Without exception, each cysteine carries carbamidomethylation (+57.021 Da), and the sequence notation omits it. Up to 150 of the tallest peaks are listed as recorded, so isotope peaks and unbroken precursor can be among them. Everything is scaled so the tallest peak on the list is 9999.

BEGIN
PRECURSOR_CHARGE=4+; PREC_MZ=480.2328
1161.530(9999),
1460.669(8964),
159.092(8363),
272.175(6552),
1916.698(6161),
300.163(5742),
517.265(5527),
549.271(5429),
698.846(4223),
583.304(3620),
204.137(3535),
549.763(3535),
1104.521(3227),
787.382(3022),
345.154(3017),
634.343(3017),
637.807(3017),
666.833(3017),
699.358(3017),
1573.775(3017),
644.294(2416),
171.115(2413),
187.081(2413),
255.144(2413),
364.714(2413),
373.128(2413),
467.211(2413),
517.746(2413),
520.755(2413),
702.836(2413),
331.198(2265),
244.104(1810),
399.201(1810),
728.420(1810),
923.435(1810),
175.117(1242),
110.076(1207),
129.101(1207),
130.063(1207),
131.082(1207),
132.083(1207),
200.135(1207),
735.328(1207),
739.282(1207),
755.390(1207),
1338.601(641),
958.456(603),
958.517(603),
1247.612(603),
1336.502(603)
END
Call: TGWIGELGAM[Oxidation]RM[Oxidation]PSSHR
Match confidence: highly likely, 90%
Modified residues: oxidation on M10 and oxidation on M12; Source protein: Amine oxidase (IL4I1, A0A8D0TQD1); Location: 115-131; Organism: Sus scrofa; Observed mass: 1916.902 Da
Fragment assignments: a2 131.08 | W immonium 159.09 | y1 175.12 | b3 345.15 | y5 583.30 | y11(2+) 637.81 | b6 644.29 | y14(2+) 787.38 | y9 1104.52 | y10 1161.53 | y13 1460.67 | y14 1573.78

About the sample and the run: Sampled organism(s): Sus scrofa domesticus. Conditions of this sample: material: spermatozoa. Proteins were digested with trypsin. The peptides were measured on TripleTOF 5600.